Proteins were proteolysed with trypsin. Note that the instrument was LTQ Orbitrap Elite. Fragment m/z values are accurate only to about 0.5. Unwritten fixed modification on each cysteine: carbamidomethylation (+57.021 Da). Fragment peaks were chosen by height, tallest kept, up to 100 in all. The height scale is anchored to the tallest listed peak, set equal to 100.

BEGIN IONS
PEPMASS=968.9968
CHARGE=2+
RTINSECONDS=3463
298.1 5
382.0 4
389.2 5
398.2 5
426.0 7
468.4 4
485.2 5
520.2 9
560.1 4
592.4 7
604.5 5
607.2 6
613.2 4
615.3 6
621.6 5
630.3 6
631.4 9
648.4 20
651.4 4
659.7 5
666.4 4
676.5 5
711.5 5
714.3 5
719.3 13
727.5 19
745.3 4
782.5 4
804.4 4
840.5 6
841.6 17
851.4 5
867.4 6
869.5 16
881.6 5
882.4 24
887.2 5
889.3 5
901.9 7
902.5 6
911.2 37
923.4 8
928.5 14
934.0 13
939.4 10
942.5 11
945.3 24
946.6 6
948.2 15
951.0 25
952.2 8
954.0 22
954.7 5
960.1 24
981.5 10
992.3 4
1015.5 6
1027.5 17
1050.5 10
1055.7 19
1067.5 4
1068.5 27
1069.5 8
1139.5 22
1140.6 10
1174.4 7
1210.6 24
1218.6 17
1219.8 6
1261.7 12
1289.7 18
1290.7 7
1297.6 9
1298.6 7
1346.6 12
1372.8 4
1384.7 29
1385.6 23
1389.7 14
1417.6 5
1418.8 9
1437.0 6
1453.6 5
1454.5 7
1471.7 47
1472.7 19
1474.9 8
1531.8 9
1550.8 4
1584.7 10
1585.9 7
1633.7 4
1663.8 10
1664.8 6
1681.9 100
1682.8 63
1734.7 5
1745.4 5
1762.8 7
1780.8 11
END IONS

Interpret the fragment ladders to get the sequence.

Since the precursor at m/z 968.9968 has charge 2+, its neutral mass is 1935.979 Da.

Reading the y ions from the C-terminus, with water plus a proton (19.018) as the start:
y? 520.2: +501.2 = a gap of unknown composition
y? 648.4: +128.2 = perhaps K/Q, or A + G (order unknown)
y? 719.3: +70.9 = A
y? 882.4: +163.1 = Y
y? 981.5: +99.1 = V
y? 1068.5: +87.0 = S
y? 1139.5: +71.0 = A
y? 1210.6: +71.1 = A
y? 1297.6: +87.0 = S
y? 1384.7: +87.1 = S
y? 1471.7: +87.0 = S
y? 1584.7: +113.0 = L/I
y? 1681.9: +97.2 = P
Delta mass, final y ion to intact peptide (MH+): 255.1 = perhaps R + V (order unknown)

From the N-terminus, the b series, with one proton (1.007) as its origin:
b? 727.5: +726.5 = a gap of unknown composition
b? 869.5: +142.0 = maybe A + A
b? 1055.7: +186.2 = perhaps W, or A + D, or E + G, or S + V (order unknown)
b? 1218.6: +162.9 = Y
b? 1289.7: +71.1 = A
b? 1346.6: +56.9 = G
b? 1474.9: +128.3 = perhaps K/Q, or A + G (order unknown)
b? 1531.8: +56.9 = G
b? 1762.8: +231.0 = perhaps A + C(+57.02) (order unknown)
From the last b ion up to MH+ less water: 156.2 = R

From b 1346.6, y 520.2 and the neutral mass: 71.2 = A
From b 1474.9, y 520.2 and the neutral mass: 57.1 = G

Together the steps give [gap 255.1]PLSSSAASVYAGAGG[gap 231.0]R, with each open stretch written as its mass. Any L could be I.

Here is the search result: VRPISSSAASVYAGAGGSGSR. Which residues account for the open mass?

- VR: calculated 255.170, observed 255.1
- SGS: calculated 231.086, observed 231.0
Its calculated mass is 1935.976 Da, and the precursor gives 1935.979.

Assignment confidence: very strong, 99%
Fragment assignments: y4-NH3 (389.2); y6 (520.2); y8-H2O (630.3); y8-NH3 (631.4); y8 (648.4); y9 (719.3); b7 (727.5); y19^2 or a9 (841.6); b9 (869.5); y10 (882.4); a10 (928.5); precursor-H2O^2 (960.1); y11 (981.5); y12-H2O (1050.5); b11 (1055.7); y12 (1068.5); y12 isotope (1069.5); y13 (1139.5); y13 isotope (1140.6); y14 (1210.6); b12 (1218.6); b12 isotope (1219.8); b13 (1289.7); b13 isotope (1290.7); y15 (1297.6); y15 isotope (1298.6); b14 (1346.6); y16 (1384.7); y16 isotope (1385.6); y17-H2O (1453.6); y17 (1471.7); y17 isotope (1472.7); b16 (1474.9); b17 (1531.8); y18 (1584.7); y18 isotope (1585.9); y19-H2O (1663.8); y19 (1681.9); y19 isotope (1682.8); b20 (1762.8)